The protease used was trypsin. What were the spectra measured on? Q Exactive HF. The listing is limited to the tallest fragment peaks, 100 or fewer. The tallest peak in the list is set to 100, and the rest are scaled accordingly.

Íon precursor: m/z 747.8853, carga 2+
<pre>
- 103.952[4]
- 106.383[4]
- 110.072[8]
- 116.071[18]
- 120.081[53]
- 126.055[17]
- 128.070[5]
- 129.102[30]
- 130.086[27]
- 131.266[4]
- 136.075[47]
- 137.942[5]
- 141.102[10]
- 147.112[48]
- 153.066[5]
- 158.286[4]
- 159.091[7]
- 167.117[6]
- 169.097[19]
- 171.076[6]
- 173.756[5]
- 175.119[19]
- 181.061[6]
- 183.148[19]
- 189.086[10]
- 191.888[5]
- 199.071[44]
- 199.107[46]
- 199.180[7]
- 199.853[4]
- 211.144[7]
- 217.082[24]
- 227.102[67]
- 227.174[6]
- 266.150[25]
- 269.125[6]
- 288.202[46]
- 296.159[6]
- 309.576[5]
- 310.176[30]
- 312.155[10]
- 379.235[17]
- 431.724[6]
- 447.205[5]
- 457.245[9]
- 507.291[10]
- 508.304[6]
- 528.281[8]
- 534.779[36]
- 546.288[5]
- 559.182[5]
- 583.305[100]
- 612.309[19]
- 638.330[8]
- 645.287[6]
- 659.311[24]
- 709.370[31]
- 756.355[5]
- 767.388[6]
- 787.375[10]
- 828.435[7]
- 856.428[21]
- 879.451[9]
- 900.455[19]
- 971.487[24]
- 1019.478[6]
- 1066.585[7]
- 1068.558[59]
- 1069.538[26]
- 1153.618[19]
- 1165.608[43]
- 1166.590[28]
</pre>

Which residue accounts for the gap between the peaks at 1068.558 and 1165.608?
The separation is 97.050, consistent with proline (P) at residue mass 97.053.

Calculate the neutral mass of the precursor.
The value is 1493.756 Da, the product of (m/z − 1.00728) and 2.

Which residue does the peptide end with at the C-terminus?
Lysine, K.

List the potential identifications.
1. ESLPPALQMAFYK	0.99

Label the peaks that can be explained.
F immonium 120.081
y1-H2O 129.102
y1-NH3 130.086
Y immonium 136.075
int. PA-CO 141.102
y1 147.112
int. PA 169.097
int. LP-CO 183.148
a2 189.086
b2-H2O 199.071
int. LP 211.144
b2 217.082
int. PPA 266.150
y2 310.176
b3-H2O 312.155
int. LPPA 379.235
y3 457.245
int. PPALQ 507.291
y4 528.281
y9^2 534.779
y10^2 583.305
int. PPALQM 638.330
y5 659.311
y6 787.375
y7 900.455
y8 971.487
y9 1068.558
y10 1165.608

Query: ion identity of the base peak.
The m/z 583.305 peak is y10^2, meaning the last 10 residues (PPALQMAFYK), charge 2+.

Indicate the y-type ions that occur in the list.
y1, y2, y3, y4, y5, y6, y7, y8, y9 and y10.